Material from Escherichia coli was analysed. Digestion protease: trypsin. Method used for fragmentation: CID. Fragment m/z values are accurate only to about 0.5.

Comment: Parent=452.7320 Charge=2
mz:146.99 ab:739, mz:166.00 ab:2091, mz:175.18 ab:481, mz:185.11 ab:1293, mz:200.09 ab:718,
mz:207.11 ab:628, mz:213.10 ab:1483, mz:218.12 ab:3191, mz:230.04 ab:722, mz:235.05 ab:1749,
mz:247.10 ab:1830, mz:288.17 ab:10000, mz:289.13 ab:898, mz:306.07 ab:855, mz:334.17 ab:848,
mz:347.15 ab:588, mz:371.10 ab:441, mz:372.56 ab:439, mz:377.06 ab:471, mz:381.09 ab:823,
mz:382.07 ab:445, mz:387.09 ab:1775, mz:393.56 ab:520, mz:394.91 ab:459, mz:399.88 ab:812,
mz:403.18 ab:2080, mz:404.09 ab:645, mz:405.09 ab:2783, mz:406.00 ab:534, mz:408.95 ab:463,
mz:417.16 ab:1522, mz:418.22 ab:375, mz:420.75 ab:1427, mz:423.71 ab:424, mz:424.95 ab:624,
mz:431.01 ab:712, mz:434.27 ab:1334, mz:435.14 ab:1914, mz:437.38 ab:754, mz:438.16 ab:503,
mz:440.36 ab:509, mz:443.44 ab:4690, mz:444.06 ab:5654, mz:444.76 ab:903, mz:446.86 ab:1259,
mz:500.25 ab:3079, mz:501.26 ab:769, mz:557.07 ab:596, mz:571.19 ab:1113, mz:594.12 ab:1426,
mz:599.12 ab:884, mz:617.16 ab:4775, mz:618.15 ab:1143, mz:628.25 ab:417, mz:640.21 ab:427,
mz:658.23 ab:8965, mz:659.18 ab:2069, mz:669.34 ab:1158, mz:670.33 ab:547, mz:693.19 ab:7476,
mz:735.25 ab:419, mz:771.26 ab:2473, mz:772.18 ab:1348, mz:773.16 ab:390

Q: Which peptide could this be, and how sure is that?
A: VM[Oxidation]SAPDIR
Confidence: high, 99%

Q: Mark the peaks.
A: y1 175.18; b2 247.10; y2 288.17; a3 306.07; b3 334.17; b4-H2O 387.09; y3 403.18; y3 M+1 404.09; b4 405.09; b4 M+1 406.00; p-H2O++ 444.06; y4 500.25; y4 M+1 501.26; y5 571.19; b6-H2O 599.12; b6 617.16; b6 M+1 618.15; y6-H2O 640.21; y6 658.23; y6 M+1 659.18